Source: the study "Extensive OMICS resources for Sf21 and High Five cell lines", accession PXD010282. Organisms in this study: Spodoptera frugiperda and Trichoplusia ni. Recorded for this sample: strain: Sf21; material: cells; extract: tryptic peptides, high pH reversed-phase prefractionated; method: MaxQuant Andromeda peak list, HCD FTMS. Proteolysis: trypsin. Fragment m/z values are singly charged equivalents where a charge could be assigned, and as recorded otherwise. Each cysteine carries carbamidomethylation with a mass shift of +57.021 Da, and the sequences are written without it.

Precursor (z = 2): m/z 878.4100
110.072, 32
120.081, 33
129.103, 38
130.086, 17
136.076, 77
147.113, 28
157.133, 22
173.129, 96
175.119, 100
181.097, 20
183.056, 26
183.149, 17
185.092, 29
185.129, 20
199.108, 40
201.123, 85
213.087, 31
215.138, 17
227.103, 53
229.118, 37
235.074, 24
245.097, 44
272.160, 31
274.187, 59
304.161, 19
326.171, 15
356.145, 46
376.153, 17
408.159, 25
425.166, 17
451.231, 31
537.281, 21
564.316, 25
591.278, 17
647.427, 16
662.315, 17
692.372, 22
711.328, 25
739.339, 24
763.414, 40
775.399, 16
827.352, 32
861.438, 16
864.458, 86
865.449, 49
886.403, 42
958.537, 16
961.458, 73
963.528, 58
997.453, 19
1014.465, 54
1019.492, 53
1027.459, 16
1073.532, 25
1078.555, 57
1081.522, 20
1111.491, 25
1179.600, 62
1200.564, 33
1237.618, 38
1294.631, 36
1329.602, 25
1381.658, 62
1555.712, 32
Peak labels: 175.119 is y1 +R, 537.281 is y4 +TFN, 739.339 is y6 +SD, 886.403 is y7 +F, 1014.465 is y8 +Q, 1200.564 is y10 +SV, 1329.602 is y11 +E, 1555.712 is y13 +PE, 201.123 is b2 +SI, 173.129 is a2, 356.145 is PEE internal, 120.081 is imm F
What it could be:
1) SIPEESVQFSDTFNR, probability 0.99
Mods: none
Chemical formula: C76H114N20O28
Explained intensity: 26%
Bonds covered: 8 of 14
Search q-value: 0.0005
Measured neutral mass: 1754.805 Da